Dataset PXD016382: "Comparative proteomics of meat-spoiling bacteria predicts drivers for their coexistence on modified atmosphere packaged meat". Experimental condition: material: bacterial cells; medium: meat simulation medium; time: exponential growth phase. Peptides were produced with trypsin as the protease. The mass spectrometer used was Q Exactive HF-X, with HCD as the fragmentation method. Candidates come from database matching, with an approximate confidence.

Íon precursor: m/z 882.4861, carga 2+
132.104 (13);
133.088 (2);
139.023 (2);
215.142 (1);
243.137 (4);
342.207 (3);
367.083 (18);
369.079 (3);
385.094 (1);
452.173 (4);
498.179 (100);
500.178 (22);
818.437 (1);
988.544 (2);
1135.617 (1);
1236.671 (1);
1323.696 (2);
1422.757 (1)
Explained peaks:
y7+: 818.437
y9+: 988.544
y10+: 1135.617
y11+: 1236.671
y12+: 1323.696
y13+: 1422.757
b2+: 243.137
b3+: 342.207
a2+: 215.142
Leading candidate: ELVVSTFGLSEDIVQK (90%)
Mods: none | Molecular formula: C79H130N18O27 | Calculated mass: 1762.9353 Da | Precursor mass error: +12.7 ppm | Explained intensity: 10%